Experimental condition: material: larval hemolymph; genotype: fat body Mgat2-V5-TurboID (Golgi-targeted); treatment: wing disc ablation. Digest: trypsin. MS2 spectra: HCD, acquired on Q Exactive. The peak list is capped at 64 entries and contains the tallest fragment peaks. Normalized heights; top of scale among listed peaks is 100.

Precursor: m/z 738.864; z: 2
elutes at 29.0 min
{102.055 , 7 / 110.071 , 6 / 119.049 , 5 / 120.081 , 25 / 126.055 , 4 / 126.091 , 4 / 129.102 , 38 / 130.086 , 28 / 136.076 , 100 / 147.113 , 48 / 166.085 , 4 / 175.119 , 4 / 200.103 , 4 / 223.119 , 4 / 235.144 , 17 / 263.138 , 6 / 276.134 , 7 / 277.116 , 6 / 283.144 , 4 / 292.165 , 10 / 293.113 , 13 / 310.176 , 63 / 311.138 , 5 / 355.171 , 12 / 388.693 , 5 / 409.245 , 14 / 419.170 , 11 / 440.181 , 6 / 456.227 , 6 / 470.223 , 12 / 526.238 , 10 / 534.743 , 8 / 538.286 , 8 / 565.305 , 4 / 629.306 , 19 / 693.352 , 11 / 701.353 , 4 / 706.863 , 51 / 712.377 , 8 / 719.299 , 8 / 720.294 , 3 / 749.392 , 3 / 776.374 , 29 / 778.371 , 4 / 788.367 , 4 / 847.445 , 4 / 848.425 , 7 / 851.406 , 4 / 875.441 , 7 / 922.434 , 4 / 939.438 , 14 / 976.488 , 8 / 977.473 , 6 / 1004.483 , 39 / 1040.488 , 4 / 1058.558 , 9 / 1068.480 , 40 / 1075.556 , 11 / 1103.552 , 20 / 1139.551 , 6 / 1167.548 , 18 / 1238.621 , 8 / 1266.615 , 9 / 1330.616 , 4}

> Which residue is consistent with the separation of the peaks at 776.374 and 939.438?
The interval measures 163.064 and matches tyrosine (Y), residue mass 163.063.

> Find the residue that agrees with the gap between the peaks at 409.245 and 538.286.
The residue matching the gap of 129.041 is glutamate (E), residue mass 129.043.

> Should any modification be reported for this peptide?
Yes. Modification list: oxidation on M1.

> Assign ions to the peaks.
ion	m/z
y1	147.113
y2	310.176
y3	409.245
y4	538.286
y5	701.353
y6	848.425
y8	1058.558
b3	419.170
b5	629.306
b6	776.374
b6++	388.693
b7	939.438
b7++	470.223
b8	1068.480
b8++	534.743
b9	1167.548
b10	1330.616
y1-H2O	129.102
y1-NH3	130.086
y2-H2O	292.165
b3-CH4SO	355.171
b5-CH4SO	565.305
b6-CH4SO	712.377
b7-CH4SO	875.441
b8-CH4SO	1004.483
b9-CH4SO	1103.552
b10-CH4SO	1266.615
a8	1040.488
a9	1139.551
precursor-CH4SO++	706.863
internal-VY-CO	235.144
internal-VY	263.138
internal-FY-CO	283.144
internal-YE	293.113
internal-FY	311.138
internal-FYE	440.181
Imm-E	102.055
Imm-F	120.081
Imm-Y	136.076

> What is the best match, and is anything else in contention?
1. M[+15.9949]RDPIFYEVYK (prob. 99%)

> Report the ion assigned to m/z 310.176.
Assignment for m/z 310.176: y2, i.e. the last 2 residues (YK), charge 1+.

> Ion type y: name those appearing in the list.
y1, y2, y3, y4, y5, y6 and y8.